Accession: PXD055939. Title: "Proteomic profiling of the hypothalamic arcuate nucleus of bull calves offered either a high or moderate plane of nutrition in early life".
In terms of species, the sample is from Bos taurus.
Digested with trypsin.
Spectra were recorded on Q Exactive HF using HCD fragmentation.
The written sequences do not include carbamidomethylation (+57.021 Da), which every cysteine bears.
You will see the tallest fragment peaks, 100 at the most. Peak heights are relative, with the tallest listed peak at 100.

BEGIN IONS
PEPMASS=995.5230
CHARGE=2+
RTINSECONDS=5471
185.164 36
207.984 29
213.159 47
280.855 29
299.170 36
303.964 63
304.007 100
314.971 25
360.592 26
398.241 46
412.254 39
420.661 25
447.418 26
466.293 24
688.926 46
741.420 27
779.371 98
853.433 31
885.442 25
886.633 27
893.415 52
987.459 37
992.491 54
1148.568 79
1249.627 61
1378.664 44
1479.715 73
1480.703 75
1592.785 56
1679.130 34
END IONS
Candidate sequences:
1) VLGQLTETGVVNPEQFMK [0.99]
Formula: C88H144N22O28S
Theoretical neutral mass: 1989.0241 Da
Mass error: +3.7 ppm
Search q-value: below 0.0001
Protein's organism: Bos taurus
Precursor neutral mass: 1989.031 Da
Order not shown by the fragments: V1-L2, G3-Q4, G9-V10, P13-K18
Ion assignments: 185.16 a2, 213.16 b2, 299.17 int(LGQ), 398.24 b4, 412.25 int(LGQL), 741.42 b7, 779.37 y6, 893.42 y7, 992.49 y8, 1148.57 y10, 1249.63 y11, 1378.66 y12, 1479.72 y13, 1592.79 y14